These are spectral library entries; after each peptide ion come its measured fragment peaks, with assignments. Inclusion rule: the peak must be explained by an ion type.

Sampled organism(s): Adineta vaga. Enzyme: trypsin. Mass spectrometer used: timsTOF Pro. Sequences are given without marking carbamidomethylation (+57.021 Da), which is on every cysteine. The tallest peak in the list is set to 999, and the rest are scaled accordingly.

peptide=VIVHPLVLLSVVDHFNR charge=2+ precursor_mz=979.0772
421.296 (387) [a4]
449.289 (988) [b4]
573.292 (781) [y4]
659.425 (185) [b6]
758.496 (363) [b7]
787.387 (222) [y6]
823.468 (421) [y14^2+]
973.484 (999) [y8]
1086.567 (292) [y9]
How sure: confident

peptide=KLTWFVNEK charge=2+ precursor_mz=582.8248
334.156 (93) [WF internal]
390.199 (378) [y3]
435.201 (102) [TWF internal]
489.267 (328) [y4]
574.313 (364) [precursor-NH3^2+]
636.334 (291) [y5]
676.382 (194) [b5]
775.445 (136) [b6]
822.417 (522) [y6]
889.486 (211) [b7]
906.450 (136) [y7-NH3]
923.461 (999) [y7]
1018.548 (234) [b8]
1036.551 (208) [y8]
How sure: confident

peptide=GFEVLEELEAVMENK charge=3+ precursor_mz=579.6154
334.140 (250) [b3]
342.204 (81) [EVL internal]
373.176 (85) [y3-NH3]
390.200 (324) [y3]
405.214 (182) [a4]
433.210 (192) [b4]
521.239 (874) [y4]
546.290 (132) [b5]
603.284 (91) [y5-NH3]
620.309 (768) [y5]
647.343 (117) [a6]
675.331 (325) [b6]
691.346 (999) [y6]
802.371 (160) [y7-H2O]
804.380 (399) [b7]
805.378 (404) [b7 iso1]
820.387 (771) [y7]
933.473 (149) [y8]
1062.512 (186) [y9]
1063.516 (200) [y9 iso1]
How sure: confident

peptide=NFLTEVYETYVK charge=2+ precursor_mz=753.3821
234.124 (471) [a2]
262.121 (362) [b2]
330.166 (86) [TEV internal]
357.193 (138) [b3-H2O]
375.205 (616) [b3]
394.163 (91) [YET internal]
409.246 (150) [y3]
458.237 (177) [b4-H2O]
476.254 (119) [b4]
510.288 (226) [y4]
587.283 (187) [b5-H2O]
639.336 (391) [y5]
687.857 (111) [y11-NH3^2+]
802.397 (817) [y6]
901.466 (484) [y7]
1030.507 (821) [y8]
1131.560 (999) [y9]
1244.647 (490) [y10]
How sure: confident